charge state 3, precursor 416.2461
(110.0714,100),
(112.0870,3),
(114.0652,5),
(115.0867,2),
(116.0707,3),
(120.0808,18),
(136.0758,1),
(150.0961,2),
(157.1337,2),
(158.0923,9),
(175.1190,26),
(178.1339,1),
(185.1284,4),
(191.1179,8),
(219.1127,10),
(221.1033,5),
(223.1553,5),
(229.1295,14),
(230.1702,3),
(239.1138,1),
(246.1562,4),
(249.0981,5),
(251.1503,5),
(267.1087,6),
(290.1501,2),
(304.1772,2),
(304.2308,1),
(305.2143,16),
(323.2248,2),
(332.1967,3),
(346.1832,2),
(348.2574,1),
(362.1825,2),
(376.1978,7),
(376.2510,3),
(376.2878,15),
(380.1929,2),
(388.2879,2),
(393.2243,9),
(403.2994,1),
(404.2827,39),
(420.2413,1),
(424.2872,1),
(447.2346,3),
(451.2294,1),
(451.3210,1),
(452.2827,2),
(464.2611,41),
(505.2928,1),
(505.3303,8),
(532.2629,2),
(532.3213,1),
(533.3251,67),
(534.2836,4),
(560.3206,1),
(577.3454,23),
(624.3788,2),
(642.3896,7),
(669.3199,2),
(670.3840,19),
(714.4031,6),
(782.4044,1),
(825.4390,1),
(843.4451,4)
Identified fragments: 110.0714 (imm. H), 112.0870 (imm. R-NH3), 120.0808 (imm. F), 157.1337 (internal LA-CO), 158.0923 (y1-NH3), 175.1190 (y1), 185.1284 (internal LA), 191.1179 (internal AF-CO), 219.1127 (internal AF), 223.1553 (internal HL-CO), 229.1295 (y2-NH3), 239.1138 (internal EH-CO), 246.1562 (y2), 249.0981 (internal EH-H2O), 251.1503 (internal HL), 267.1087 (internal EH), 290.1501 (internal AFA), 305.2143 (intact tag), 332.1967 (internal LAF), 362.1825 (internal EHL-H2O), 376.1978 (y3-NH3), 376.2878 (a1), 380.1929 (internal EHL), 393.2243 (y3), 404.2827 (b1), 447.2346 (y4-NH3), 451.2294 (internal EHLA), 464.2611 (y4), 505.3303 (a2), 533.3251 (b2), 560.3206 (y5-NH3), 577.3454 (y5), 642.3896 (a3), 670.3840 (b3), 714.4031 (y6), 825.4390 (y7-H2O), 843.4451 (y7)
Putative peptide: [TMTpro]-VEHLAFAR (secure)
Mods: a TMTpro tag on the N-terminus
Formula: C51[13C]7H92N14[15N]2O14
Calculated monoisotopic mass: 1245.7154 Da
Share of listed intensity explained: 90%
Backbone bonds with an ion: 7 of 7
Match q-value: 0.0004
Precursor neutral mass: 1245.716 Da

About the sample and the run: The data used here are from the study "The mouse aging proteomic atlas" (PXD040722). Organism of origin: Mus musculus. Sample conditions: strain: C57BL/6J; genotype: wild type; mixed in run: ages 6, 15, 24 and 30 months. The sample was digested using trypsin. The peptides were measured on Orbitrap Fusion Lumos.